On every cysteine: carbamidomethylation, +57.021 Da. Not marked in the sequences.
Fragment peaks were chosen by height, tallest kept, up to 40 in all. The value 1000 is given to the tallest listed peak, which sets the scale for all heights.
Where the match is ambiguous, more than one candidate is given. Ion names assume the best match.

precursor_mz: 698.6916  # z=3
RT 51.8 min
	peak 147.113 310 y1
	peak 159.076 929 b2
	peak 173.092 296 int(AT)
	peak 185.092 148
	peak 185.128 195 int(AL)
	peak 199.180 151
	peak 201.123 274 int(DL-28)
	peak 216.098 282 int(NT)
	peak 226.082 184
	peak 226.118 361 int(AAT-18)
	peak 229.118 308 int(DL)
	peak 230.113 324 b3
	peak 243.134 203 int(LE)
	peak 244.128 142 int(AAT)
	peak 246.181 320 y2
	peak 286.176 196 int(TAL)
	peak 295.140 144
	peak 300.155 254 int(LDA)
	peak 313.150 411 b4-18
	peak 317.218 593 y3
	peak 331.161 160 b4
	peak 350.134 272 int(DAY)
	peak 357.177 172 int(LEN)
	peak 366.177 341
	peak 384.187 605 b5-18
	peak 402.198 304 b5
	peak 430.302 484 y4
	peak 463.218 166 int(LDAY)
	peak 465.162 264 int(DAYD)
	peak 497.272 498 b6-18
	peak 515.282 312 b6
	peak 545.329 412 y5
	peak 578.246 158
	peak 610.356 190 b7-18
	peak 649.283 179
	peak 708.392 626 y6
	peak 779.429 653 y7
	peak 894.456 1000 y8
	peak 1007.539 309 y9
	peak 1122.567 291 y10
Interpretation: SAATALLENTDLDAYDIAVK, probability 0.99
Mods: none
Molecular formula: C91H148N22O34
Error: +0.1 ppm
Bond coverage: 15 of 19
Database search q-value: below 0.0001

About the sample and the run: Sampled organism(s): Aliivibrio salmonicida LFI1238. Recorded for this sample: strain: LFI1238; medium: minimal medium with 1% beta-chitin as sole carbon source; time: mid-exponential phase. The protease used was trypsin. Setup: Q Exactive, HCD.